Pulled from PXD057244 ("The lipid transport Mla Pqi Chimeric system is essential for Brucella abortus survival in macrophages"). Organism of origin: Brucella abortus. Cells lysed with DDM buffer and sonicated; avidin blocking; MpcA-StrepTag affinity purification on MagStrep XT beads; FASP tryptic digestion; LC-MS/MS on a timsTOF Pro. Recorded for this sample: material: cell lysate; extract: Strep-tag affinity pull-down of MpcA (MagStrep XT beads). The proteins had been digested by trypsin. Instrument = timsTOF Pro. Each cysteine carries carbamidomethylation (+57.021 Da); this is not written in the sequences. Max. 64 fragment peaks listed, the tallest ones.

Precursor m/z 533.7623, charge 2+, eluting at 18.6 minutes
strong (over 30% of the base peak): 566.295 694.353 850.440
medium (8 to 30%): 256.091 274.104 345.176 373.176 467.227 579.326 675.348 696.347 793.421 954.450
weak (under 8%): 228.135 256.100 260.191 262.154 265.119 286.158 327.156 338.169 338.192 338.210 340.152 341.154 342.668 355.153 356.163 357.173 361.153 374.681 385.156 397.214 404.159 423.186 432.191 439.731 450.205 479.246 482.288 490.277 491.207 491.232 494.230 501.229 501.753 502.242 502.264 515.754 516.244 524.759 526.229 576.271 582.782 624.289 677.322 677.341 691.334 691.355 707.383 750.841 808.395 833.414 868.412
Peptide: DTGVQVEYR [99%]
Modifications: none
Calculated mass: 1065.5091 Da
Explained intensity: 60%
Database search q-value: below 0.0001
Neutral mass: 1065.510 Da
Fragment annotation:
m/z 467.23: y3 +EYR
m/z 566.30: y4 +V
m/z 694.35: y5 +Q
m/z 793.42: y6 +V
m/z 397.21: y6++
m/z 850.44: y7 +G
m/z 274.10: b3 +DTG
m/z 373.18: b4 +V
m/z 501.23: b5 +Q
m/z 450.21: y3-NH3
m/z 677.32: y5-NH3
m/z 833.41: y7-NH3
m/z 256.09: b3-H2O
m/z 345.18: a4
m/z 524.76: p-H2O++
m/z 228.14: internal VQ
Looks chimeric with: LSCQLYQR [z=2] - b3 361.15, y4 579.33, y5 707.38, y7 954.45